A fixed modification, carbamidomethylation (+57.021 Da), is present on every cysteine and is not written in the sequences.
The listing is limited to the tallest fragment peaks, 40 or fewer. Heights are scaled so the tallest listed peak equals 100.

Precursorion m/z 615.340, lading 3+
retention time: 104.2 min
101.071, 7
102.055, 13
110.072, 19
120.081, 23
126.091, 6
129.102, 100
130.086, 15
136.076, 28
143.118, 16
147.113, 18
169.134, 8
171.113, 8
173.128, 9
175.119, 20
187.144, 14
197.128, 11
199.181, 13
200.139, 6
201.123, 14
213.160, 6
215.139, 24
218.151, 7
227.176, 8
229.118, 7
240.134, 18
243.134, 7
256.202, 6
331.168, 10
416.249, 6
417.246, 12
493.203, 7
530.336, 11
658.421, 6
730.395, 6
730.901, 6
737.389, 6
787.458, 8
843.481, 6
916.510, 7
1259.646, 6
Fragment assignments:
y1 +K: 147.113
y2 +A: 218.151
y4 +AQ: 417.246
y5 +L: 530.336
y6 +K: 658.421
y7 +E: 787.458
y8 +E: 916.510
y11 +DDL: 1259.646
y13(2+) +TI: 737.389
b2 +LE: 243.134
y1-H2O: 129.102
y1-NH3: 130.086
y2-H2O: 200.139
y2-NH3: 201.123
a2: 215.139
immonium Q: 101.071
immonium E: 102.055
Ranked matches:
1) LEKTIDDLEEKLAQAK | 0.99
Theoretical neutral mass: 1842.9939 Da; Backbone bonds with an ion: 10 of 15; Source protein: Tropomyosin alpha-4 chain (TPM4, P67936); Location: 213-228; Taxon: Homo sapiens; Measured neutral mass: 1842.998 Da; Order not shown by the fragments: L1-E2, T4-I5, D6-L8, A13-Q14

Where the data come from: Sample: Homo sapiens. The digest was prepared with trypsin. Fragmentation used: HCD.